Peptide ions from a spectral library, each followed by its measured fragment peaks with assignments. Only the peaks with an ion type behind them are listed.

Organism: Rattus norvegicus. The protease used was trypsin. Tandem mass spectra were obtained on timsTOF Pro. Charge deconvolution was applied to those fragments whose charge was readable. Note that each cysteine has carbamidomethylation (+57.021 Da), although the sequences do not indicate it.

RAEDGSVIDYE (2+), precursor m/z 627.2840
<pre>
1. 943.443 1.000 = b9
2. 715.333 0.776 = b7
3. 828.416 0.516 = b8
4. 616.265 0.264 = b6
5. 687.339 0.257 = a7
6. 311.123 0.233 = y2
7. 472.213 0.142 = b4
8. 598.254 0.141 = b6-H2O
9. 1106.505 0.090 = b10
10. 408.140 0.056 = y3-H2O
11. 328.184 0.045 = internal VID
12. 926.408 0.041 = b9-NH3
13. 357.183 0.041 = b3
14. 697.319 0.038 = b7-H2O
15. 426.147 0.037 = y3
16. 539.234 0.034 = y4
17. 521.224 0.032 = y4-H2O
18. 229.117 0.023 = internal ID
19. 1078.508 0.012 = a10
</pre>
Assignment confidence: 0.99